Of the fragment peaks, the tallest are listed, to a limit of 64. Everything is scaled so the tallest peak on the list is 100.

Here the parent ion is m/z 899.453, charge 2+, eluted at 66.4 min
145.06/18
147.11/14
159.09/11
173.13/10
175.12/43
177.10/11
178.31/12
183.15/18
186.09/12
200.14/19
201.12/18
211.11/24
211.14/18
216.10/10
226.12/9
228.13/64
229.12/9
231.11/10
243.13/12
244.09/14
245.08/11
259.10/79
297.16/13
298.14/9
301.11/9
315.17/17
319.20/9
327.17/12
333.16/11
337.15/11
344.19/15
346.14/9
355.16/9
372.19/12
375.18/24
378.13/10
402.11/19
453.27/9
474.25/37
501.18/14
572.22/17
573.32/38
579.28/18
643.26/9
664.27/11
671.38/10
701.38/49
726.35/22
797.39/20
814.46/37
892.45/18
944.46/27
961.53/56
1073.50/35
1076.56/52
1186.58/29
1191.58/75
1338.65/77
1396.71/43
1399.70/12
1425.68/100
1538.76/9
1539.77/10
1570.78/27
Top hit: VQSSPLLEFAFMEATK [90%]
PTMs: none
Molecular formula: C82H128N18O25S
Explained intensity: 27%
Cleavages seen: 11 of 15
Order taken from the database: V1-Q2, P5-L6, M12-E13, A14-T15
Interpreted peaks:
228.13 → b2
1396.71 → y12
1073.50 → y9
1186.58 → y10
944.46 → y8
1570.78 → y14
211.11 → b2-NH3
726.35 → y6
797.39 → y7
200.14 → a2
579.28 → y5
315.17 → b3
147.11 → y1
297.16 → b3-H2O
671.38 → PLLEFA internal
298.14 → b3-NH3
319.20 → y3
453.27 → PLLE internal

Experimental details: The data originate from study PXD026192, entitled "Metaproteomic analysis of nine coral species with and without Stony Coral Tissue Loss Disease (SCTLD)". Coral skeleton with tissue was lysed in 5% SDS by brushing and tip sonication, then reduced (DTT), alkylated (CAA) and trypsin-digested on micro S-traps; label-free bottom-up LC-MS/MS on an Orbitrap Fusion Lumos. Conditions of this sample: organism: Meandrina meandrites; material: coral nubbin (tissue with skeleton). The protease used was trypsin. Source instrument: Orbitrap Fusion Lumos.